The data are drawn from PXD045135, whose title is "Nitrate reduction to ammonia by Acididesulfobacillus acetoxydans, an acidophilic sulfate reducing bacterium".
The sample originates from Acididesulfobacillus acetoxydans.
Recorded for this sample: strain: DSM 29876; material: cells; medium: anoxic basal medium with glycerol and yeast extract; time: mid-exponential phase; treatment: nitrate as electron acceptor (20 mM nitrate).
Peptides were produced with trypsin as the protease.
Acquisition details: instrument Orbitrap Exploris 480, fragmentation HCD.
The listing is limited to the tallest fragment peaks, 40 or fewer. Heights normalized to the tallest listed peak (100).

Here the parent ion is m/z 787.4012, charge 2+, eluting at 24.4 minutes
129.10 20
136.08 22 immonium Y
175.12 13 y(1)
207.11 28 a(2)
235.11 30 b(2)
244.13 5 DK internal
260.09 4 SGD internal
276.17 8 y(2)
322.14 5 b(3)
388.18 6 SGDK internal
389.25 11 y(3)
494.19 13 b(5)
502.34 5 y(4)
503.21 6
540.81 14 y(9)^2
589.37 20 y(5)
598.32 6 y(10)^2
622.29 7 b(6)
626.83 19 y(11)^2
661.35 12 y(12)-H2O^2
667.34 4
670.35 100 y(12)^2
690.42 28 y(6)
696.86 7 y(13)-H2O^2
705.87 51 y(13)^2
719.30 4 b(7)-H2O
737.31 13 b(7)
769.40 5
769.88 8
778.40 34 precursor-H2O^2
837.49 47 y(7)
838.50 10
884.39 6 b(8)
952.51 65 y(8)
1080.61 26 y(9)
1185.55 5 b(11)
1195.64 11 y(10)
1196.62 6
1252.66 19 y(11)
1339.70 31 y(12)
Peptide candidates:
* YASGDKDFTSILTR: 0.99
Modified residues: none | Elemental formula: C69H108N18O24 | Mass error: +6.0 ppm | Intensity explained: 92% | Bonds covered: 13 of 13 | Neutral mass: 1572.788 Da | Residues the ladder does not order: none